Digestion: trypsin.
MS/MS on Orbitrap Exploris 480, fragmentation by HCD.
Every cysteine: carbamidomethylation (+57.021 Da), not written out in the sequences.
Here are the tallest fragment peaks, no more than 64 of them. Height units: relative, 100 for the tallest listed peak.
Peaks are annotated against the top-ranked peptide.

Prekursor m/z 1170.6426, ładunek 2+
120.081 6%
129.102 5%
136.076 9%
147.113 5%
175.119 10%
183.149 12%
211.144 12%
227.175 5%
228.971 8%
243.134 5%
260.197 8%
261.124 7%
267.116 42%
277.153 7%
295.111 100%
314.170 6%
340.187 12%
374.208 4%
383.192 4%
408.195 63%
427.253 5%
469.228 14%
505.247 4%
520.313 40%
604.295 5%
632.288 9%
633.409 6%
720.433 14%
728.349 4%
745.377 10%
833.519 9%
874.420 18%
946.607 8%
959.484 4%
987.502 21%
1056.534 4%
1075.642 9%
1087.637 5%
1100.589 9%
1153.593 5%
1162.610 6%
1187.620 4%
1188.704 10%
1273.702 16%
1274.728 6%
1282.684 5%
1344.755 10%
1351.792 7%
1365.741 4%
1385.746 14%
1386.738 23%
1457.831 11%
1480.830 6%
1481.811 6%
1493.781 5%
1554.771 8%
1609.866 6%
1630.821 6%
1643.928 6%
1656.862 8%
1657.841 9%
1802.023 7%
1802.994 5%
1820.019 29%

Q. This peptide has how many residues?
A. The peptide has 19 residues.

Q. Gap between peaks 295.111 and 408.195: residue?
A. The difference is 113.084, which corresponds to leucine or isoleucine (L/I), residue mass 113.084.

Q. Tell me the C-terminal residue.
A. It is lysine (K).

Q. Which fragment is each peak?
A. 129.10 (y1-H2O), 136.08 (imm Y), 147.11 (y1), 183.15 (internal-LP-CO), 211.14 (internal-LP), 227.18 (internal-LL), 243.13 (internal-LE), 260.20 (y2), 261.12 (internal-PY), 267.12 (a2), 277.15 (internal-YL), 295.11 (b2), 340.19 (internal-PLE), 374.21 (internal-LPY), 408.20 (b3), 469.23 (internal-PLEE), 520.31 (y4), 632.29 (internal-PLEEY), 633.41 (y5), 720.43 (y6), 745.38 (internal-PLEEYL), 833.52 (y7), 946.61 (y8), 1075.64 (y9), 1188.70 (y10), 1351.79 (y11), 1480.83 (y12), 1609.87 (y13), 1802.02 (y15-H2O), 1802.99 (b15-H2O), 1820.02 (y15)

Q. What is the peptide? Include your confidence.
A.
- MYLLPLEEYLELISLPYLK, 99%

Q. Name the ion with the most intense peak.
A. Assignment for m/z 295.111: b2, i.e. the first 2 residues (MY), charge 1+.